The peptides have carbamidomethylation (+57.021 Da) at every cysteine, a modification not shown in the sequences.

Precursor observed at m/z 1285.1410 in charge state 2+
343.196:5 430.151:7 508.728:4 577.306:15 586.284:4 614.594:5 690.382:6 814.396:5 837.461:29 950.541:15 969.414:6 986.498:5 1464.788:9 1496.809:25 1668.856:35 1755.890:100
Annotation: y5 = 577.306; y6 = 690.382; y7 = 837.461; y8 = 950.541; y14 = 1496.809; y16 = 1668.856; y17 = 1755.890; b4 = 343.196; b6 = 586.284; b8 = 814.396
Proposed peptides: {"TAVAQDDISGDGTTSTVIFIGELMK": 0.90}
Modified residues: none
Chemical formula: C110H181N27O41S
Theoretical neutral mass: 2568.2629 Da
Error: +1.8 ppm
Matched intensity: 87%
Backbone bonds with an ion: 9 of 24
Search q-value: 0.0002
Measured neutral mass: 2568.267 Da
Order not shown by the fragments: T1-A4, Q5-D6, D7-I8, G10-D11, G12-V17, G21-K25

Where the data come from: The sample analysed here came from Arabidopsis thaliana. Sample conditions: material: rosette leaf, StrepTactin affinity eluate. Protein digestion was performed with trypsin. Spectra were acquired on Q Exactive.